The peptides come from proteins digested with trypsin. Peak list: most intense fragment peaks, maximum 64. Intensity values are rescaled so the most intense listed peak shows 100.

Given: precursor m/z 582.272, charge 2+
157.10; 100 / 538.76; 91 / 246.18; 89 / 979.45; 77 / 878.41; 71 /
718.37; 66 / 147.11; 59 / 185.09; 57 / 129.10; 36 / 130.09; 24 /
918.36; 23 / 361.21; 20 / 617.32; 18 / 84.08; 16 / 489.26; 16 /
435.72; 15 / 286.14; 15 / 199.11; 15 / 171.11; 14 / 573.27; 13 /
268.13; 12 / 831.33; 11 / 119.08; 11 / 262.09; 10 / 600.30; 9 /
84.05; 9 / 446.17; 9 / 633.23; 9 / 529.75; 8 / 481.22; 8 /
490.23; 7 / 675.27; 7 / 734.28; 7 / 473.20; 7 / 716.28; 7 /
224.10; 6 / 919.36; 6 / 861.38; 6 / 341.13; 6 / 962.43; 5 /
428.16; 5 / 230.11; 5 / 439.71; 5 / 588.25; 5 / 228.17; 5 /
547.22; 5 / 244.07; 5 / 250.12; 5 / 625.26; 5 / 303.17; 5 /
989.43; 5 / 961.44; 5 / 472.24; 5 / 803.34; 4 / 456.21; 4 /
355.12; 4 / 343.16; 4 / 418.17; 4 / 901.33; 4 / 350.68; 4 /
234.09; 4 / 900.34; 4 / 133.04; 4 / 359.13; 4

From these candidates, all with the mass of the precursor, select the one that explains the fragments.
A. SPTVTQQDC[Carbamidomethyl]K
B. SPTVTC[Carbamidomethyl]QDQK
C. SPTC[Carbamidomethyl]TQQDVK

Choice C, SPTC[Carbamidomethyl]TQQDVK. Matched b and y ion counts: 8 for A, 8 for B and 18 for C.

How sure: 99%
Fragment assignments: [(84.05, "Q-NH3 immonium"), (84.08, "K-NH3 immonium"), (129.10, "y1-H2O+"), (130.09, "y1-NH3+"), (133.04, "C(cam) immonium"), (147.11, "y1+"), (157.10, "a2+"), (171.11, "internal-PT-CO"), (185.09, "b2+"), (199.11, "internal-PT"), (228.17, "y2-H2O+"), (230.11, "internal-TQ"), (234.09, "internal-TC[Carbamidomethyl]-CO"), (244.07, "internal-TC[Carbamidomethyl]-H2O"), (246.18, "y2+"), (262.09, "internal-TC[Carbamidomethyl]"), (268.13, "b3-H2O+"), (286.14, "b3+"), (343.16, "internal-QDV"), (350.68, "y6-H2O++"), (361.21, "y3+"), (418.17, "a4+"), (428.16, "b4-H2O+"), (439.71, "y7++"), (446.17, "b4+"), (472.24, "y4-NH3+"), (473.20, "internal-TQQD"), (481.22, "y8-H2O++"), (489.26, "y4+"), (490.23, "y8++"), (529.75, "y9-H2O++"), (538.76, "y9++"), (547.22, "b5+"), (573.27, "precursor-H2O++"), (588.25, "internal-PTC[Carbamidomethyl]TQ"), (600.30, "y5-NH3+"), (617.32, "y5+"), (675.27, "b6+"), (718.37, "y6+"), (803.34, "b7+"), (861.38, "y7-NH3+"), (878.41, "y7+"), (901.33, "b8-NH3+"), (918.36, "b8+"), (961.44, "y8-H2O+"), (962.43, "y8-NH3+"), (979.45, "y8+")]